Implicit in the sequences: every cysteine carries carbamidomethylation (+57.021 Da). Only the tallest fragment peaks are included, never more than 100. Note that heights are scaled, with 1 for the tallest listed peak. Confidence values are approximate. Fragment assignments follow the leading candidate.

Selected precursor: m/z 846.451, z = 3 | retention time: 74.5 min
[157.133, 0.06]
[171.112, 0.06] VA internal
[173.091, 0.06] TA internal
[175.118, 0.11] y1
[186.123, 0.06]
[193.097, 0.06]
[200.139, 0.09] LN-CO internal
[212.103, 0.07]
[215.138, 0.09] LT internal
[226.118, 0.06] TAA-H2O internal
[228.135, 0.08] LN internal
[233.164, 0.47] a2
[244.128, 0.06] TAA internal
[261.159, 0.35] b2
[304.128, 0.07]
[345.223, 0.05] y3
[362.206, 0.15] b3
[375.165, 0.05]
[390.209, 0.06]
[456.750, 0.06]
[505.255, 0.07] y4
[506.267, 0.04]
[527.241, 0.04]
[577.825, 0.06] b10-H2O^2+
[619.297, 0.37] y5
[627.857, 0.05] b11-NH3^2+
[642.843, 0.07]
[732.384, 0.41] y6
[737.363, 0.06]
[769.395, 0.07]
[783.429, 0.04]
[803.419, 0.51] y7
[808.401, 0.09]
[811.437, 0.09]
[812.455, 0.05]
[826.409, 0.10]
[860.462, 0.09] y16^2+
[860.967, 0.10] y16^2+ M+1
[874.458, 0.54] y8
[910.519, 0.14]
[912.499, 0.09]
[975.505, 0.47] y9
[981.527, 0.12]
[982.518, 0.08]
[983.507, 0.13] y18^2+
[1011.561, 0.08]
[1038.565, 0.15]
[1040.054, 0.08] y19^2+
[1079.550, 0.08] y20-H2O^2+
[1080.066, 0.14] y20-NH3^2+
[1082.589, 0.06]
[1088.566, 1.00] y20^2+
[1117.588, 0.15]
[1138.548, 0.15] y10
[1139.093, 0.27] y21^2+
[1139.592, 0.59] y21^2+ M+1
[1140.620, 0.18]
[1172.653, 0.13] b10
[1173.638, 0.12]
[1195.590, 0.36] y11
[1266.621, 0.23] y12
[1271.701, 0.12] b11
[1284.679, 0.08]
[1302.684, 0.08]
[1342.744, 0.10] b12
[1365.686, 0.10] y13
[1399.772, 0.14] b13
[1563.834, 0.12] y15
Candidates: {"FLTPLMDRVVVAGYTAALNCAVR": "confident, 99%"}
Molecular formula: C113H185N31O31S2 | Explained intensity: 76% | Bond coverage: 18 of 22 | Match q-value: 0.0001 | Source protein: Myosin-binding protein C, fast-type (Mybpc2, Q5XKE0)

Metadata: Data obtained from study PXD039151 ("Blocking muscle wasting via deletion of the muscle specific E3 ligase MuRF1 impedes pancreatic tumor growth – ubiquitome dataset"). The sample was obtained from Mus musculus. Recorded for this sample: material: tibialis anterior muscle (pooled); extract: diGly (K-ε-GG) ubiquitin remnant peptide enrichment. Digested with trypsin. Mass spectrometer: Orbitrap Fusion Lumos. Fragmentation method: HCD.